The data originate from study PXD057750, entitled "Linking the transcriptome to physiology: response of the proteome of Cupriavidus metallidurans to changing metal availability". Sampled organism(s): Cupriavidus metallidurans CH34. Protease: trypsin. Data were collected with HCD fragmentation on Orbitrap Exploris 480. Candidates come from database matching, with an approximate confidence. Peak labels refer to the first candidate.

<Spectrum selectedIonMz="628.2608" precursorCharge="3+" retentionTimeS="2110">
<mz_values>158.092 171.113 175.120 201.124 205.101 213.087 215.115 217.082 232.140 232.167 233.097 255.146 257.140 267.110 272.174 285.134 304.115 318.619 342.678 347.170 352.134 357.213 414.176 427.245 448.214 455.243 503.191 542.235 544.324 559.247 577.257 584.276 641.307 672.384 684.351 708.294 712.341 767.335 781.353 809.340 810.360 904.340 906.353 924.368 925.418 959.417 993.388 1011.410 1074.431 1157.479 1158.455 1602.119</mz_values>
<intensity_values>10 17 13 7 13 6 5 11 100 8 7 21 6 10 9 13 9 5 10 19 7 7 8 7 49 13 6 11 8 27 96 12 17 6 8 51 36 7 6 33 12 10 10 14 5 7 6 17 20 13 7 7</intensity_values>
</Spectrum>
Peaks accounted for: 232.14 (y2) | 577.26 (y5) | 708.29 (y6) | 448.21 (y4) | 712.34 (b7) | 809.34 (y7) | 559.25 (y5-H2O) | 1074.43 (b10) | 347.17 (y3) | 1011.41 (y9) | 171.11 (b2) | 641.31 (b6) | 924.37 (y8) | 1157.48 (b11-H2O) | 455.24 (b4) | 175.12 (y1) | 285.13 (FH internal) | 205.10 (TM-CO internal) | 584.28 (b5) | 217.08 (DT internal) | 267.11 (HE internal) | 906.35 (y16^2) | 158.09 (y1-NH3) | 304.12 (SDT internal) | 414.18 (FHE internal) | 427.25 (a4) | 959.42 (b9) | 233.10 (TM internal) | 993.39 (y9-H2O) | 257.14 (FH-CO internal) | 215.12 (y2-NH3)
Proposed peptide: AVFHEGAC(cam)SDTMETDGR
Reliability: confident
Close rivals: n/a
Molecular formula: C75H115N23O30S2
Calculated monoisotopic mass: 1881.7622 Da
Precursor error: -0.8 ppm
Intensity explained: 80%
Backbone bonds with an ion: 15 of 16
Measured neutral mass: 1881.761 Da